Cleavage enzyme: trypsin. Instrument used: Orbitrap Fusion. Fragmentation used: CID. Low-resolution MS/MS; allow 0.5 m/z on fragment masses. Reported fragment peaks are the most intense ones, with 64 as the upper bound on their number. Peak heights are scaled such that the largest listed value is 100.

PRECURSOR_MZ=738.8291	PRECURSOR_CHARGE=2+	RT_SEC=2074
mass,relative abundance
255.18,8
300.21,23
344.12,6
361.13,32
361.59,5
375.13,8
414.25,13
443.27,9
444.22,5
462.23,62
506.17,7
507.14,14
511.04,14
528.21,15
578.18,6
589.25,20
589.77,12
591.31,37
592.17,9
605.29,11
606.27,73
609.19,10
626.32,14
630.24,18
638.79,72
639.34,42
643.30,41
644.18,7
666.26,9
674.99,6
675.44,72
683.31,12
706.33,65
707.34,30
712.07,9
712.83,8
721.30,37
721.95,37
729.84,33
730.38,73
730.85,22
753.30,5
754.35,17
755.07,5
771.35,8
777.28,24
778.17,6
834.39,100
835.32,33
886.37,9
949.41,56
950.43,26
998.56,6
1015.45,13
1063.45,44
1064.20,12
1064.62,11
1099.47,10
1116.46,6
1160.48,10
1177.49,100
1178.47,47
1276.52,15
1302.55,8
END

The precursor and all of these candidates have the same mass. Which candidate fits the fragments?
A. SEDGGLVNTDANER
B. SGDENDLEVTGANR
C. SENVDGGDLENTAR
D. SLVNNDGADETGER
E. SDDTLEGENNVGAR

(D)

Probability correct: 99%
Peak identities: y11 = 1177.49 | y8 = 834.39 | y12^2+ = 638.79 | y6 = 706.33 | y4 = 462.23 | y9 = 949.41 | y11 isotope = 1178.47 | y10 = 1063.45 | b6 = 643.30 | y5 = 591.31 | prec-H2O^2+ = 729.84 | y8 isotope = 835.32 | y3 = 361.13 | y6 isotope = 707.34 | y9 isotope = 950.43 | y7 = 777.28 | b3 = 300.21 | y11^2+ = 589.25 | b8-NH3 = 754.35 | y12 = 1276.52 | b5 = 528.21 | b6-NH3 = 626.32 | b10 = 1015.45 | b4 = 414.25 | b7-NH3 = 683.31 | b11-NH3 = 1099.47 | y11-NH3 = 1160.48 | y5 isotope = 592.17 | b9 = 886.37 | b8 = 771.35 | b13 = 1302.55 | b6 isotope = 644.18 | y3-NH3 = 344.12 | y7 isotope = 778.17 | b10-NH3 = 998.56 | b11 = 1116.46 | b8-H2O = 753.30